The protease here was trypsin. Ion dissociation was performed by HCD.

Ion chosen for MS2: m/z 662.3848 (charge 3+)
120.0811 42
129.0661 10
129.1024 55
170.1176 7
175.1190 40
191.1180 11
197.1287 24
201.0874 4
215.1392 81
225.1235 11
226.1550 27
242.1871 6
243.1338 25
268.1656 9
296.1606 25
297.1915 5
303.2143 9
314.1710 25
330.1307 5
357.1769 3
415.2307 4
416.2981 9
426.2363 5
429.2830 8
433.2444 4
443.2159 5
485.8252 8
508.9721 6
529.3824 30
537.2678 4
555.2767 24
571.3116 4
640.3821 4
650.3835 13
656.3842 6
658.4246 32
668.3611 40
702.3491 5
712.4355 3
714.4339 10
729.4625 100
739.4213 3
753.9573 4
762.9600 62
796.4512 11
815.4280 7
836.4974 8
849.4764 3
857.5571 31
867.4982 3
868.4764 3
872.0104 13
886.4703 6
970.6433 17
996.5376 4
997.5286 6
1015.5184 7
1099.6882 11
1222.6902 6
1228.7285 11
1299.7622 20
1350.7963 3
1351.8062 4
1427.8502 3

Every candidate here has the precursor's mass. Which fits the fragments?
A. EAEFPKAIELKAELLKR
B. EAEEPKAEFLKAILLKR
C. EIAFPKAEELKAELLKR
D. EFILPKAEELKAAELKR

C

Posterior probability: 99%
Annotated peaks:
  175.1190 y1
  303.2143 y2
  416.2981 y3
  529.3824 y4
  658.4246 y5
  729.4625 y6
  857.5571 y7
  429.2830 y7++
  970.6433 y8
  485.8252 y8++
  1099.6882 y9
  1228.7285 y10
  1299.7622 y11
  650.3835 y11++
  1427.8502 y12
  714.4339 y12++
  762.9600 y13++
  836.4974 y14++
  872.0104 y15++
  243.1338 b2
  314.1710 b3
  886.4703 b8
  1015.5184 b9
  712.4355 y6-NH3
  753.9573 y13-H2O++
  225.1235 b2-H2O
  296.1606 b3-H2O
  739.4213 b7-H2O
  215.1392 a2
  656.3842 p-H2O+++
  201.0874 internal-AE
  226.1550 internal-PK
  242.1871 internal-LK
  297.1915 internal-PKA
  330.1307 internal-AEE
  426.2363 internal-PKAE
  443.2159 internal-AEEL
  555.2767 internal-PKAEE
  668.3611 internal-PKAEEL
  120.0811 imm. F